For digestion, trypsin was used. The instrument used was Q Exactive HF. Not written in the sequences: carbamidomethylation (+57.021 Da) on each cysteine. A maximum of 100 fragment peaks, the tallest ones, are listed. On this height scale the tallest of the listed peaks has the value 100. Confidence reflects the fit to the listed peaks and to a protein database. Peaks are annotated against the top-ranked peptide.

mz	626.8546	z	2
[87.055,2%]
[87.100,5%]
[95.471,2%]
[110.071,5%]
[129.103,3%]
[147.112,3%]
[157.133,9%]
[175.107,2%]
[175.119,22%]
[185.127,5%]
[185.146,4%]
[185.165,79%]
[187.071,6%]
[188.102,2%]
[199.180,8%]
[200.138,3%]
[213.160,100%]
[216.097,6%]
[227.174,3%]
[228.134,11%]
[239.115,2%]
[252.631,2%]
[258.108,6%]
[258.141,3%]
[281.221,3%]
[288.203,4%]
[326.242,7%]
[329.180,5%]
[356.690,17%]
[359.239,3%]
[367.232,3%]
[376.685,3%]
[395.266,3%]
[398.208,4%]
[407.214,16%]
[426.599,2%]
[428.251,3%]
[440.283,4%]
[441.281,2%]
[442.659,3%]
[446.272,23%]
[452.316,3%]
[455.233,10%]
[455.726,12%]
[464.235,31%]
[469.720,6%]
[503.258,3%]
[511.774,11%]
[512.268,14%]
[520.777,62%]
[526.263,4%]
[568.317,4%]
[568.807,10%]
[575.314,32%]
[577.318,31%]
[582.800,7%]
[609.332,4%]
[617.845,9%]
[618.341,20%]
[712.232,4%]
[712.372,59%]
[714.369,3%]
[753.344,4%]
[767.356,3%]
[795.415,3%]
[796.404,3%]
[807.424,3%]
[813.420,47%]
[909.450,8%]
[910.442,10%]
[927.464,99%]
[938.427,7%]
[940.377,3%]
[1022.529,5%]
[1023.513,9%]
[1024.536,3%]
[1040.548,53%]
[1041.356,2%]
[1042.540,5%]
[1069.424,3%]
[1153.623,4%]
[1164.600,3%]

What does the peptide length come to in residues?
Length: 11 residues.

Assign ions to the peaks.
y1 +R 175.12 | y2 +I 288.20 | y3 +A 359.24 | y4 +S 446.27 | y5 +E 575.31 | y6 +H 712.37 | y6++ 356.69 | y7 +T 813.42 | y7++ 407.21 | y8 +N 927.46 | y8++ 464.24 | y9 +I 1040.55 | y9++ 520.78 | y10 +L 1153.62 | y10++ 577.32 | b2 +VL 213.16 | b3 +I 326.24 | b4 +N 440.28 | y7-H2O 795.42 | y7-H2O++ 398.21 | y8-H2O 909.45 | y8-NH3 910.44 | y8-H2O++ 455.23 | y8-NH3++ 455.73 | y9-H2O 1022.53 | y9-NH3 1023.51 | y9-H2O++ 511.77 | y9-NH3++ 512.27 | y10-H2O++ 568.32 | y10-NH3++ 568.81 | a2 185.17 | parent-H2O++ 617.85 | parent-NH3++ 618.34 | AI-CO internal 157.13 | AI internal 185.13 | NT-CO internal 188.10 | LI-CO internal 199.18 | IN-CO internal 200.14 | NT internal 216.10 | LI internal 227.17 | IN internal 228.13 | TH internal 239.12 | INT internal 329.18 | N immonium 87.06 | H immonium 110.07

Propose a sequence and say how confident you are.
1) VLINTHESAIR, very high, 99%

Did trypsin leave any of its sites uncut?
No.